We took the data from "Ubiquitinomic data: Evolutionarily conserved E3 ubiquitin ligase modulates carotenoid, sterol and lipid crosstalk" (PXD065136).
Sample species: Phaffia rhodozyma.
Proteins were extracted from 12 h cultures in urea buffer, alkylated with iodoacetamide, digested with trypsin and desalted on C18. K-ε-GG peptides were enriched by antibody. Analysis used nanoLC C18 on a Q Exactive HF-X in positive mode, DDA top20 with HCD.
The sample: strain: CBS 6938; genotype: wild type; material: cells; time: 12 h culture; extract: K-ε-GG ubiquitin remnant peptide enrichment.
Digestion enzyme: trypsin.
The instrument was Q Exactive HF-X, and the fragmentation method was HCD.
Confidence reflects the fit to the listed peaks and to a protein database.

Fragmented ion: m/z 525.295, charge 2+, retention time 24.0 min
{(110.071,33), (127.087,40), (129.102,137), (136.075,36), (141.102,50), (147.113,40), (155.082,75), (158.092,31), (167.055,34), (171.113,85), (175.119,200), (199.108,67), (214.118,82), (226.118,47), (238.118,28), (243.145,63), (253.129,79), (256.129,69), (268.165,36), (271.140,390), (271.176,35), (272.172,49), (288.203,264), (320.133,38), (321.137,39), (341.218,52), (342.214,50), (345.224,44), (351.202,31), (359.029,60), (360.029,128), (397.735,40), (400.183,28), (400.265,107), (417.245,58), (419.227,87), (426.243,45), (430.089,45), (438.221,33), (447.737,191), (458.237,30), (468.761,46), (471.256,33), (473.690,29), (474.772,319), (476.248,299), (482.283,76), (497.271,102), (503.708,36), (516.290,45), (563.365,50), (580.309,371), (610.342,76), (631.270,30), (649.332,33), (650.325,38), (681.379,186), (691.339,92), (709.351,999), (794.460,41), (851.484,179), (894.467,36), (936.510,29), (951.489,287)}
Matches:
1. TPGLAQHGIR: 0.99
Modifications: none | Backbone bonds with an ion: 9 of 9 | Protein match: CCT-theta (A0A0F7SXH2) | Protein positions: 430-439 | Species: Phaffia rhodozyma | Neutral mass: 1048.575 Da
Peak labels:
y1 +R 175.119
y2 +I 288.203
y3 +G 345.224
y4 +H 482.283
y5 +Q 610.342
y6 +A 681.379
y7 +L 794.460
y7^2 397.735
y8 +G 851.484
y8^2 426.243
y9^2 +P 474.772
b2 +TP 199.108
b3 +G 256.129
y1-17 158.092
y2-17 271.176
b3-18 238.118
b4-18 351.202
a2 171.113
p-18^2 516.290
internal PGL 268.165
imm. H 110.071